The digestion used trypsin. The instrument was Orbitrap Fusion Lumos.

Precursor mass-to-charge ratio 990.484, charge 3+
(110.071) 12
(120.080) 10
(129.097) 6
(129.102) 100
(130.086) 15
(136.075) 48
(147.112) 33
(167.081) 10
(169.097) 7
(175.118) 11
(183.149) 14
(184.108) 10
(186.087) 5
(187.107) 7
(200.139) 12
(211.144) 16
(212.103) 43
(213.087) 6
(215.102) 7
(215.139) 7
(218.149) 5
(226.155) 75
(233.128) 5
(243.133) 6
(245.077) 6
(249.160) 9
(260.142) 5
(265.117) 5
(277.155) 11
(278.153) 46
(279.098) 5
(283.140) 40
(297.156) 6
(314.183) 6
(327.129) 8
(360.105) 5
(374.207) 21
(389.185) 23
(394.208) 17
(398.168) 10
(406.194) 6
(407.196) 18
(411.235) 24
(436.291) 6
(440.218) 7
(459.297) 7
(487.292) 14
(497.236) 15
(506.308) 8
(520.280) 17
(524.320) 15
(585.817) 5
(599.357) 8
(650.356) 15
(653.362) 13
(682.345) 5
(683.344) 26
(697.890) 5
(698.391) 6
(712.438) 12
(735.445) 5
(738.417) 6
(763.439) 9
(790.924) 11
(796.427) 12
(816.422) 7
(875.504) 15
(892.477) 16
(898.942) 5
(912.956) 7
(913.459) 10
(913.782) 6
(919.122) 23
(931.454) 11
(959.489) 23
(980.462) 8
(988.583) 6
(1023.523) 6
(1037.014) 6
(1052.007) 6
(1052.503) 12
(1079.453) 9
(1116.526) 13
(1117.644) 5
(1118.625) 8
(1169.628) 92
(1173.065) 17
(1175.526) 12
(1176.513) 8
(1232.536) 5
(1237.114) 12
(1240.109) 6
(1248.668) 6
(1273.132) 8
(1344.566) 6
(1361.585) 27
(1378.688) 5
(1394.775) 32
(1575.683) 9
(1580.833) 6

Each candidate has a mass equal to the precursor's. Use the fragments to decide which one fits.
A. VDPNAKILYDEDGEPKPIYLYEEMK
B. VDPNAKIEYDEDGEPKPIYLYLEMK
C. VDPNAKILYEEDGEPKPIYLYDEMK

VDPNAKIEYDEDGEPKPIYLYLEMK, candidate B.

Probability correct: 99%
Interpreted peaks: y1-H2O (129.102) | y1-NH3 (130.086) | imm Y (136.075) | y1 (147.112) | a2 (187.107) | b2 (215.102) | y2-H2O (260.142) | y2 (278.153) | int. PNA (283.140) | int. NAK (314.183) | int. DPN (327.129) | int. DED (360.105) | int. PIY (374.207) | y3-H2O (389.185) | int. DPNA (398.168) | y3 (407.196) | int. PNAK (411.235) | int. PKPI (436.291) | int. YLY (440.218) | int. PIYL (487.292) | b5 (497.236) | y4 (520.280) | int. PNAKI (524.320) | int. PKPIY (599.357) | int. PIYLY (650.356) | int. PNAKIE (653.362) | y5 (683.344) | y11++ (697.890) | y11++ isotope (698.391) | int. PKPIYL (712.438) | b7 (738.417) | int. PIYLYL (763.439) | y13++ (790.924) | y6 (796.427) | y15++ (912.956) | y15++ isotope (913.459) | y23+++ (919.122) | y7 (959.489) | y17++ (1052.007) | y17++ isotope (1052.503) | y18++ (1116.526) | y9 (1169.628) | y19++ (1173.065) | y20++ (1237.114) | b22-H2O++ (1273.132) | y11 (1394.775) | b14 (1575.683) | y13 (1580.833)